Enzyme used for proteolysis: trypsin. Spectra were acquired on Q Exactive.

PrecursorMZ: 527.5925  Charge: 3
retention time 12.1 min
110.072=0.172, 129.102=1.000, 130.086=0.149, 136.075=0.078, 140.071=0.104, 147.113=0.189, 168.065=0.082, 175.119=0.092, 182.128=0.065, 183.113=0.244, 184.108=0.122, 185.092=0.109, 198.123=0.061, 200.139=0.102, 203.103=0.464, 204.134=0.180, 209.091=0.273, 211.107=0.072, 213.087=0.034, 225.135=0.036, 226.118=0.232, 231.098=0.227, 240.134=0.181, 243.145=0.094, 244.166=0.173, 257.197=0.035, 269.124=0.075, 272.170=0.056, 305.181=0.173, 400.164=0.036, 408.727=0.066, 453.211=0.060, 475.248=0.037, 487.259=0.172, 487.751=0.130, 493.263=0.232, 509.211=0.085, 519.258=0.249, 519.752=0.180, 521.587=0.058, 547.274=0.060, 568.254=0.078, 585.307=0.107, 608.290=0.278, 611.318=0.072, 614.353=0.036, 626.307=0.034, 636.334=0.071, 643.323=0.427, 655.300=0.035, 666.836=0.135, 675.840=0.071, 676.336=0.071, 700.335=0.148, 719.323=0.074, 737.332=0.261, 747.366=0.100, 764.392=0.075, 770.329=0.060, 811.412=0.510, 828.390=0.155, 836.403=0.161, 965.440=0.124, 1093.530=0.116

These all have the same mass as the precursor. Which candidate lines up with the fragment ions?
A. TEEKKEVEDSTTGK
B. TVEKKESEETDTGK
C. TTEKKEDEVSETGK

Answer: A, TEEKKEVEDSTTGK.

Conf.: 0.99
Peak assignments:
| m/z | ion |
|---|---|
| 129.102 | y1-H2O |
| 130.086 | y1-NH3 |
| 147.113 | y1 |
| 203.103 | a2 |
| 204.134 | y2 |
| 213.087 | b2-H2O |
| 231.098 | b2 |
| 305.181 | y3 |
| 475.248 | y5-H2O |
| 493.263 | y5 |
| 521.587 | p-H2O³⁺ |
| 547.274 | y10²⁺ |
| 608.290 | y6 |
| 611.318 | y11²⁺ |
| 666.836 | y12-H2O²⁺ |
| 675.840 | y12²⁺ |
| 676.336 | y12²⁺ isotope |
| 719.323 | y7-H2O |
| 737.332 | y7 |
| 836.403 | y8 |
| 965.440 | y9 |
| 1093.530 | y10 |